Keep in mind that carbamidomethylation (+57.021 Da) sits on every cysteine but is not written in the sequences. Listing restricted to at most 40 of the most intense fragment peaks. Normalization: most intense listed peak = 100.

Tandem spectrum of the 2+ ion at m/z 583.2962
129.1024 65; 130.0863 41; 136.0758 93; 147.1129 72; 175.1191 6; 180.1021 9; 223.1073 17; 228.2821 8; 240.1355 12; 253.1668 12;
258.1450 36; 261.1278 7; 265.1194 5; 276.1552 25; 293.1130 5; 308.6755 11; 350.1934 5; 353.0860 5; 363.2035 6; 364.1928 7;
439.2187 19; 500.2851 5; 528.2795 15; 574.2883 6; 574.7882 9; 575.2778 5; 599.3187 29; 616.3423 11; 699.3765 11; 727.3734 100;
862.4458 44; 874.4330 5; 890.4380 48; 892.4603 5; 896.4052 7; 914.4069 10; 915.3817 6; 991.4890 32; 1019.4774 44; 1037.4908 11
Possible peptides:
- LREEAQYEK	99%
Modified residues: none | Elemental formula: C50H80N14O18 | Theoretical neutral mass: 1164.5775 Da | Precursor error: +0.3 ppm | Share of listed intensity explained: 84% | Bonds covered: 6 of 8 | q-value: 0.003 | Protein match: RNA polymerase II-associated protein 3 (693089, A0A8R2R2J7) | Species: Bombyx mori | Neutral mass: 1164.578 Da | Residues whose order the peaks leave open: L1-R2
Peak labels:
129.1024 65 (y1-H2O); 130.0863 41 (y1-NH3); 136.0758 93 (imm(Y)); 147.1129 72 (y1); 175.1191 6 (unassigned); 180.1021 9 (unassigned); 223.1073 17 (unassigned); 228.2821 8 (unassigned); 240.1355 12 (unassigned); 253.1668 12 (b2-NH3);
258.1450 36 (y2-H2O); 261.1278 7 (unassigned); 265.1194 5 (int. YE-CO); 276.1552 25 (y2); 293.1130 5 (int. YE); 308.6755 11 (unassigned); 350.1934 5 (unassigned); 353.0860 5 (unassigned); 363.2035 6 (unassigned); 364.1928 7 (b6(2+));
439.2187 19 (y3); 500.2851 5 (a4); 528.2795 15 (b4); 574.2883 6 (prec-H2O(2+)); 574.7882 9 (prec-NH3(2+)); 575.2778 5 (unassigned); 599.3187 29 (b5); 616.3423 11 (unassigned); 699.3765 11 (a6); 727.3734 100 (b6);
862.4458 44 (a7); 874.4330 5 (unassigned); 890.4380 48 (b7); 892.4603 5 (unassigned); 896.4052 7 (y7); 914.4069 10 (unassigned); 915.3817 6 (unassigned); 991.4890 32 (a8); 1019.4774 44 (b8); 1037.4908 11 (unassigned)

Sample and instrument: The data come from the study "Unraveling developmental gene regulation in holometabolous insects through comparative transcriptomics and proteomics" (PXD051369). Sample organism: Bombyx mori. Conditions of this sample: material: whole animal; time: egg, freshly laid (white); stage: egg. Proteins were proteolysed with trypsin. Spectra from Orbitrap Exploris 480, fragmentation method HCD.